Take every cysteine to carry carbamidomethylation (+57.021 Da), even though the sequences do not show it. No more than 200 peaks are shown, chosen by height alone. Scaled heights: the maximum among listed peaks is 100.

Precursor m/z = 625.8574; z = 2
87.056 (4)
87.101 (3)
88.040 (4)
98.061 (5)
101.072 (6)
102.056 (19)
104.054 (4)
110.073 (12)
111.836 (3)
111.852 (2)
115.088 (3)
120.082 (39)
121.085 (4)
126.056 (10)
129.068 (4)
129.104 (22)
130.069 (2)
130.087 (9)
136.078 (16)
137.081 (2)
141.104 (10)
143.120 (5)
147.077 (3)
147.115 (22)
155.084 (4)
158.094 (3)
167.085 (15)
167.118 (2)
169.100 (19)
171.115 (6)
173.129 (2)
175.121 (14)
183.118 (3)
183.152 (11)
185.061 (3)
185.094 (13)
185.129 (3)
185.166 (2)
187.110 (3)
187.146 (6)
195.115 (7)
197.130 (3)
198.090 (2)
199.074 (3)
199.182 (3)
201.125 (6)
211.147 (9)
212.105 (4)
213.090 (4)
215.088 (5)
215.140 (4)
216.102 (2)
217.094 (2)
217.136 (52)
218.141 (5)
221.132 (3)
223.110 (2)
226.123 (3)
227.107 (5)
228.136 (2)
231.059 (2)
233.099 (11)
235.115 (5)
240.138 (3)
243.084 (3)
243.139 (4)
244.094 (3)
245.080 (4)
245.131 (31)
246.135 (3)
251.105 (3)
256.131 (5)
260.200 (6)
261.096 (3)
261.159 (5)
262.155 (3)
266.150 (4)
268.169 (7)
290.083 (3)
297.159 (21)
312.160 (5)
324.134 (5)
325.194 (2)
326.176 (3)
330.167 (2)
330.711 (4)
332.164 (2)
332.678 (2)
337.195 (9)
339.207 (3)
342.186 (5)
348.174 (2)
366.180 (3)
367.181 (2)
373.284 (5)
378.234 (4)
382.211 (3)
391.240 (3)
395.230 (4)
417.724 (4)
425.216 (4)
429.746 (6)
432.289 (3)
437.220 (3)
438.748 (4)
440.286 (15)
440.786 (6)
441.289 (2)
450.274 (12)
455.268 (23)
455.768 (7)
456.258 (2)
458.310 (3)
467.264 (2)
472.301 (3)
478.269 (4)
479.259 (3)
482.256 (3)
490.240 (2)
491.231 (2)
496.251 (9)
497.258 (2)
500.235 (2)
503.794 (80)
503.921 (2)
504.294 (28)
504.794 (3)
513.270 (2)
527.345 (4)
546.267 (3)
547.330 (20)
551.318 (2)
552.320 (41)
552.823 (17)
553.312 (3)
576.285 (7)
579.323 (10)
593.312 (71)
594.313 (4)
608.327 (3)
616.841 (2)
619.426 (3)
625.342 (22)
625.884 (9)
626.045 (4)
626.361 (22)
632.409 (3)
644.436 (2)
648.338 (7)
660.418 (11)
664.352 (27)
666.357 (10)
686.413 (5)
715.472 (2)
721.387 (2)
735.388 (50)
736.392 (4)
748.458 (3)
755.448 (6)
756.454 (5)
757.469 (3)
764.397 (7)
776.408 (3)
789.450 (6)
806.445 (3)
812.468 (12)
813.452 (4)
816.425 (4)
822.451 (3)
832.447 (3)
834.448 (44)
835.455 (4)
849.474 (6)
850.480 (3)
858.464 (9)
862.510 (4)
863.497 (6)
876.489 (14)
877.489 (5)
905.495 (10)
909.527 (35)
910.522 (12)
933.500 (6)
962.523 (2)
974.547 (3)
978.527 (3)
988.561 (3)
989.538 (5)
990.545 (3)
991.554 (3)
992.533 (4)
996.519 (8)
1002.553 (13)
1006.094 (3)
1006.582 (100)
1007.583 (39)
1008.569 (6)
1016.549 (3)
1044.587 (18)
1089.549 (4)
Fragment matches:
y1 175.12
y4 458.31
y7 755.45
y8 812.47
y9 909.53
y9²⁺ 455.27
y10 1006.58
y10²⁺ 503.79
y11²⁺ 552.32
b2 245.13
b3 342.19
b6 593.31
b7 664.35
y1-NH3 158.09
y10-H2O 988.56
a2 217.14
internal-PA-CO 141.10
internal-GL-CO 143.12
internal-PG 155.08
internal-PP-CO 167.12
internal-PA 169.10
internal-GL 171.12
internal-PP 195.12
internal-GPA 226.12
immonium E 102.06
immonium F 120.08
immonium F iso1 121.09
a2 iso1 218.14
b2 iso1 246.14
y9²⁺ iso1 455.77
y10²⁺ iso1 504.29
y10²⁺ iso2 504.79
y11²⁺ iso1 552.82
b6 iso1 594.31
y7 iso1 756.45
y9 iso1 910.52
y10 iso1 1007.58
Best candidate: FPPPGPAEGLLR, probability 0.99
Molecular formula: C59H91N15O15
Bond coverage: 9 of 11
Taxon: Homo sapiens
Residues whose order the peaks leave open: G9-L11

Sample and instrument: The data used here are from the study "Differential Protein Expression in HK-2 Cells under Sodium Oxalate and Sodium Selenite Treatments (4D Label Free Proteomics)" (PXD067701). The biological source of the sample is Homo sapiens. Conditions of this sample: strain: HK-2; material: cells; treatment: sodium oxalate. Proteins were digested with trypsin. MS2 spectra: HCD, acquired on Q Exactive.